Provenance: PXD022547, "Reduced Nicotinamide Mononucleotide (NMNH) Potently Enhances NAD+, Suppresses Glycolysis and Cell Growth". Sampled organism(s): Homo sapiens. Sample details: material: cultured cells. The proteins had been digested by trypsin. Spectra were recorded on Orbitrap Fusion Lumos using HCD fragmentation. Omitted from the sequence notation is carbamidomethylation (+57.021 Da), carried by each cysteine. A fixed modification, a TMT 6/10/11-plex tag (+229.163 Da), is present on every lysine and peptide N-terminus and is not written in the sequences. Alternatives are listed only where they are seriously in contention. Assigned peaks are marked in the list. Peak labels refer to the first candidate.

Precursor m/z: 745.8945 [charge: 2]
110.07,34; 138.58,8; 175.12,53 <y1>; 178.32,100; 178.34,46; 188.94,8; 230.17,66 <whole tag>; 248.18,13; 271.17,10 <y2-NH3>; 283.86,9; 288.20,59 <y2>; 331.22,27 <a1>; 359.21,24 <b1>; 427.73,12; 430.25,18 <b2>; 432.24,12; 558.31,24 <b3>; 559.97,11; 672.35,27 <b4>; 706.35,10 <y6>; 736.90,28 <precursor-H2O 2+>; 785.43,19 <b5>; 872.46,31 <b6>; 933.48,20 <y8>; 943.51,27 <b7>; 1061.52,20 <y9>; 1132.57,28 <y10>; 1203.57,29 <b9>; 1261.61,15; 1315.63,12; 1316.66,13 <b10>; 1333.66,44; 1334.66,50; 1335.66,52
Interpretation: EAQNLSAMEIR (prob. 0.99)
Elemental formula: C59[13C]4H108N17[15N]O21S; Calculated mass: 1489.7762 Da; Cleavages seen: 9 of 10; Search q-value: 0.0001; From protein: Isoleucine--tRNA ligase, mitochondrial (IARS2, Q9NSE4); Location: 171-181; Species: Homo sapiens; Precursor neutral mass: 1489.774 Da